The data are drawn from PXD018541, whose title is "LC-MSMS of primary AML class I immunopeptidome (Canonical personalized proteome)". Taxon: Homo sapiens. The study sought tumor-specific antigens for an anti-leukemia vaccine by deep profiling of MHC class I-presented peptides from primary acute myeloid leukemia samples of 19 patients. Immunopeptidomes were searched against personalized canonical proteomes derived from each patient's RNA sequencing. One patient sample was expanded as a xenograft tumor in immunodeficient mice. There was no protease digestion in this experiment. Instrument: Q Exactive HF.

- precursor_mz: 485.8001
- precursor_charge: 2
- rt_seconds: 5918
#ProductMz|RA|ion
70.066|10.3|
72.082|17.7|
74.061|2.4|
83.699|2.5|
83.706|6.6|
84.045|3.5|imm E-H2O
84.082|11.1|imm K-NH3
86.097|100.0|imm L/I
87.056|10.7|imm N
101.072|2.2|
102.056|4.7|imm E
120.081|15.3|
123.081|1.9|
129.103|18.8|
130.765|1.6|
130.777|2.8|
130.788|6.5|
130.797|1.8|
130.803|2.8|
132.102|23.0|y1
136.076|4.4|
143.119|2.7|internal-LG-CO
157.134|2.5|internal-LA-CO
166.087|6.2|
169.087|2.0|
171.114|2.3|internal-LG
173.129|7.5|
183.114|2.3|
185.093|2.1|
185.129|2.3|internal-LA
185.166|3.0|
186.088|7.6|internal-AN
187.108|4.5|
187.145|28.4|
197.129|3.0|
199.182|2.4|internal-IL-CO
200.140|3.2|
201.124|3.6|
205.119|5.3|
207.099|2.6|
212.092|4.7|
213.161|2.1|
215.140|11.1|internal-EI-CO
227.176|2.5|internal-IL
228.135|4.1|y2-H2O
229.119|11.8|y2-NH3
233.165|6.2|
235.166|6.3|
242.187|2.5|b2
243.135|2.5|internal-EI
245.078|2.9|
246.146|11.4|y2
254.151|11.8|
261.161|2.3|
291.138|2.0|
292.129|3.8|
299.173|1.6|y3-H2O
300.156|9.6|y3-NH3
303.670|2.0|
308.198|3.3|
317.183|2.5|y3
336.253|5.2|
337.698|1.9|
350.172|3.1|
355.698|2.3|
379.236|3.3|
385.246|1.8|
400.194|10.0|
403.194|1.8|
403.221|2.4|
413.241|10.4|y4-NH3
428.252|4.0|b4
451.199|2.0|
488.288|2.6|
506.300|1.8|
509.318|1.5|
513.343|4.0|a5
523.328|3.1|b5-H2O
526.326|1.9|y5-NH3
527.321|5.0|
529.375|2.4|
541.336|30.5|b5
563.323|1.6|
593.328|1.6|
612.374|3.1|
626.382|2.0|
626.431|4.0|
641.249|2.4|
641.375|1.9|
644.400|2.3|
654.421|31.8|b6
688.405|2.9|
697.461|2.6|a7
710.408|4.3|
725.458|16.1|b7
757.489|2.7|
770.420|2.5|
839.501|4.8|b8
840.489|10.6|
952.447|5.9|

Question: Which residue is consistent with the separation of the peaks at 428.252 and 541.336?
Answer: That is a gap of 113.084, so it matches leucine or isoleucine (L/I) (residue mass 113.084).

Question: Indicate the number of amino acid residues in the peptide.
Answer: A total of 9 residues.

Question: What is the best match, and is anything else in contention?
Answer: KLGEILANL
P(correct): 95%

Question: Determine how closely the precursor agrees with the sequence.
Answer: The mass error is -0.2 ppm, as the calculated m/z is 485.8002.

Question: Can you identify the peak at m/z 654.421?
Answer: m/z 654.421, ion b6, the first 6 residues (KLGEIL), charge 1+.